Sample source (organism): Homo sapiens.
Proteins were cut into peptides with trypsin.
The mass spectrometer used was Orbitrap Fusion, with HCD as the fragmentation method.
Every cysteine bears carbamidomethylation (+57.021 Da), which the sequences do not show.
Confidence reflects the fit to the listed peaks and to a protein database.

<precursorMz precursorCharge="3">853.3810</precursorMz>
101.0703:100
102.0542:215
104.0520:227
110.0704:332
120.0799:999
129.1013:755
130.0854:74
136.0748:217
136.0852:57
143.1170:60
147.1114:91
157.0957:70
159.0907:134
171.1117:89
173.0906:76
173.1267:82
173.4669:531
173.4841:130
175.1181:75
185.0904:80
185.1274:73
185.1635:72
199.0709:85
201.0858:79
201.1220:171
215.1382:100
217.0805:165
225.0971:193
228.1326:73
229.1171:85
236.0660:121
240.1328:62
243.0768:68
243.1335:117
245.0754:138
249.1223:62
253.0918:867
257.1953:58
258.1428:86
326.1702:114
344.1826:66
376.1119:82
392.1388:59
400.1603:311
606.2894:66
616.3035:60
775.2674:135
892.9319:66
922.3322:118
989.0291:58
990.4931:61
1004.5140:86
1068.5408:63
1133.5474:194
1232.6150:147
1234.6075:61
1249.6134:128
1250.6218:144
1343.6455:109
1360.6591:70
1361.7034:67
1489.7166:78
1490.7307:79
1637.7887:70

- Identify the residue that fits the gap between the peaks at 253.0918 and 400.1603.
  A gap of 147.0685 fits phenylalanine (F), residue mass 147.0684.

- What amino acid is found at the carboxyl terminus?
  It is lysine (K).

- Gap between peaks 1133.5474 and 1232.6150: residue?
  With a residue mass of 99.0684, valine (V) matches the gap of 99.0676.

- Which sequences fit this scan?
  DHFMDEFFEQVEEIRGCIEK [99%]

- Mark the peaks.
  120.0799: imm(F), 253.0918: b2, 129.1013: y1-H2O, 110.0704: imm(H), 400.1603: b3, 104.0520: imm(M), 102.0542: imm(E), 1133.5474: y9, 225.0971: a2, 201.1220: int VE-CO, 217.0805: int DE-CO, 1232.6150: y10, 245.0754: int DE, 775.2674: b6, 922.3322: b7, 243.1335: int EI, 1343.6455: y11-NH3, 215.1382: int EI-CO, 101.0703: imm(Q), 147.1114: y1, 258.1428: y2-H2O, 1004.5140: y8, 229.1171: int VE, 376.1119: int MDE, 1490.7307: y12 isotope, 1489.7166: y12, 130.0854: y1-NH3, 228.1326: int QV, 1360.6591: y11, 606.2894: y5